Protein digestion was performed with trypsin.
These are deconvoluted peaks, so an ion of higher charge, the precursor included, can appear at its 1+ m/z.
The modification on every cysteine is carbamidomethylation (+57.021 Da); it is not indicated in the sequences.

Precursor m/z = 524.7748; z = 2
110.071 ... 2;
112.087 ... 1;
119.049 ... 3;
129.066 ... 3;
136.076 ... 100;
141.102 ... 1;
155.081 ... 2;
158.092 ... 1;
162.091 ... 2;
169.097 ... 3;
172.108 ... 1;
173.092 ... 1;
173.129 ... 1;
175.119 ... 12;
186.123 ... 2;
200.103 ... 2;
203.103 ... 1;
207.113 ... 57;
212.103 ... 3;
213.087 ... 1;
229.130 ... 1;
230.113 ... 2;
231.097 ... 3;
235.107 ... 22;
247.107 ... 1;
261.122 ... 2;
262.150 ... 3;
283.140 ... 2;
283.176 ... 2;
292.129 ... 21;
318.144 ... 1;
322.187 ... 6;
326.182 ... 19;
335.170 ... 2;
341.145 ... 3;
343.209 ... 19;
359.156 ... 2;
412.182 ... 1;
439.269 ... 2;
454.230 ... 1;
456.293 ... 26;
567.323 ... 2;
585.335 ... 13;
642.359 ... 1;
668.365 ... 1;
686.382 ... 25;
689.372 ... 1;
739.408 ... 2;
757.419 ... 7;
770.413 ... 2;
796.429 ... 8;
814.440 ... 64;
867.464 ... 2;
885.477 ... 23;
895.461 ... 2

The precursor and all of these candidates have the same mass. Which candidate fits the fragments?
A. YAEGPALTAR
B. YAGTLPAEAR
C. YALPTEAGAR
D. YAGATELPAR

D (YAGATELPAR). Matched b and y ions: 5 for A, 6 for B, 4 for C and 10 for D.

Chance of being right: 99%
Interpreted peaks: R-17 immonium at 112.087; int(AG) at 129.066; Y immonium at 136.076; int(PA-28) at 141.102; int(AT-18) at 155.081; y1-17 at 158.092; int(PA) at 169.097; int(AT) at 173.092; y1 at 175.119; int(AGA) at 200.103; int(TE-28) at 203.103; a2 at 207.113; int(GAT-18) at 212.103; int(TE-18) at 213.087; y2-17 at 229.130; int(GAT) at 230.113; int(TE) at 231.097; b2 at 235.107; b3 at 292.129; y3-17 at 326.182; y3 at 343.209; int(GATE) at 359.156; y4-17 at 439.269; y4 at 456.293; y5-18 at 567.323; y5 at 585.335; y6 at 686.382; y7-18 at 739.408; y7 at 757.419; y8-18 at 796.429; y8 at 814.440; y9-18 at 867.464; y9 at 885.477